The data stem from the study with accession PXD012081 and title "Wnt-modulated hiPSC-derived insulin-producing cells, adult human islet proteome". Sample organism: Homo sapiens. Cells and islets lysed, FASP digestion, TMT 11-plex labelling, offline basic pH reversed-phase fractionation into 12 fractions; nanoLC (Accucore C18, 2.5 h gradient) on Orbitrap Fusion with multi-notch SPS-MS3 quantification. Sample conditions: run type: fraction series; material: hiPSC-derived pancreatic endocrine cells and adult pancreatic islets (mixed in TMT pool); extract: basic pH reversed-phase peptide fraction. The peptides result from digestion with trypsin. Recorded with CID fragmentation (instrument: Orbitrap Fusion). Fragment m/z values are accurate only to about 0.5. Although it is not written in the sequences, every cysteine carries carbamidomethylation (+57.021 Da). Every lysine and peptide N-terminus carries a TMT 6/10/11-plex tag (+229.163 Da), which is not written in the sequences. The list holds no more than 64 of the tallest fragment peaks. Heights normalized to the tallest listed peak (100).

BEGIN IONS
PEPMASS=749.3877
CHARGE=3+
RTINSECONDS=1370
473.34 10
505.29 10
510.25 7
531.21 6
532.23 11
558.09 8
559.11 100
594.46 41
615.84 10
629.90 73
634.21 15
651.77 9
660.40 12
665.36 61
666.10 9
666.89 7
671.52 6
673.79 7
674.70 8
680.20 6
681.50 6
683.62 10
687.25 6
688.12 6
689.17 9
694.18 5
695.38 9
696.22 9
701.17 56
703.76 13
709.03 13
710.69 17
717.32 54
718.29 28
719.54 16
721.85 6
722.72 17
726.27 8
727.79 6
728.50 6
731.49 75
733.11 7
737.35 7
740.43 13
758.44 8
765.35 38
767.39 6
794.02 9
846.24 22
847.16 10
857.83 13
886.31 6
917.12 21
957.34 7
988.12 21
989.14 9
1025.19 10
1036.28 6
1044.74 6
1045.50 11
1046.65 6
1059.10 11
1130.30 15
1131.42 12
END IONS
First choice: KEGGGGGDAAAAEGGAGAAASR (99%)
Modified residues: only the fixed ones
Theoretical neutral mass: 2245.1453 Da
Intensity explained: 59%
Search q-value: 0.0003
Order not fixed by the main ion series: K1-G3, G7-D8, G15-A16, A20-R22
Fragment assignments: 532.23 (y6), 559.11 (a1 or b8++), 594.46 (b9++), 629.90 (b10++), 651.77 (y16++), 660.40 (y8), 665.36 (b11++), 680.20 (y17++), 701.17 (b12++), 709.03 (y18++), 717.32 (y9), 718.29 (y9 13C), 737.35 (y19++), 765.35 (b13++), 794.02 (b14++), 846.24 (y10), 847.16 (y10 13C), 857.83 (b16++), 886.31 (b17++), 917.12 (y11), 957.34 (b19++), 1130.30 (y14), 1131.42 (y14 13C)